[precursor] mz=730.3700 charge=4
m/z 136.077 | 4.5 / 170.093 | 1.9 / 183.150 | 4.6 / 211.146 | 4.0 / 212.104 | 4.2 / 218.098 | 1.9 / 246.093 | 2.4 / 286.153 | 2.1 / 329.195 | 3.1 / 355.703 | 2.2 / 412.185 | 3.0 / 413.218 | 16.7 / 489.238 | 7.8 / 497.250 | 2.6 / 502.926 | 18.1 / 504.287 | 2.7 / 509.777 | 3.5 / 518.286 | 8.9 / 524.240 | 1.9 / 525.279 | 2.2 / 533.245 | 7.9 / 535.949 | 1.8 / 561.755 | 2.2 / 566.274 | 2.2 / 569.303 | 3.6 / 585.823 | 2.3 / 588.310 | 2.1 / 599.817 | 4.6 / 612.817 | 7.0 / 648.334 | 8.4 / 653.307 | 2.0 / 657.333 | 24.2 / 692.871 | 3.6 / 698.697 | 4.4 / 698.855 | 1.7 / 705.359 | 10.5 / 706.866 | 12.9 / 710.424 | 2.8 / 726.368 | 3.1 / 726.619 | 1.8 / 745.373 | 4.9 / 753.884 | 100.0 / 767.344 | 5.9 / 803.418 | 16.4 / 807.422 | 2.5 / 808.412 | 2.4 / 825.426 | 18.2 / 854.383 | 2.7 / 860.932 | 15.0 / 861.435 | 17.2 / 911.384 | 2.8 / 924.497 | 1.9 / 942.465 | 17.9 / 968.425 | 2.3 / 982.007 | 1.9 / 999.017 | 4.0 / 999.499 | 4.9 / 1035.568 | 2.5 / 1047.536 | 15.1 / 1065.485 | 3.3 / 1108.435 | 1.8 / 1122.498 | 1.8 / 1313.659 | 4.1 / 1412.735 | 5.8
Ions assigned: y3 329.195, y12^2 569.303, y13^2 612.817, y14^2 648.334, y15^2 705.359, y16^2 753.884, y16^3 502.926, y17^2 803.418, y17^3 535.949, y18^2 860.932, y19^2 942.465, y20^2 999.017, y21^2 1047.536, y21^3 698.697, b2 286.153, b6^2 355.703, b7 825.426, b7^2 413.218, b9 1035.568, b9^2 518.286, b10^2 599.817, b11 1313.659, b11^2 657.333, b12 1412.735, b12^2 706.866, y16-17^2 745.373, b7-18 807.422, b9-17^2 509.777, internal-PL-28 183.150, internal-PL 211.146, internal-PN 212.104, internal-PAQD 412.185, internal-DPLY 489.238, internal-PLYDV 588.310, Imm-Y 136.077, y18^2 iso1 861.435
Peptide matches:
1. REKPAQDPLYDVPNASGGQAGGPQRPGR 90%
Theoretical neutral mass: 2917.4543 Da
Error: -1.2 ppm
Explained intensity: 83%
Species: Homo sapiens

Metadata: Species: Homo sapiens. Fragmentation used: HCD.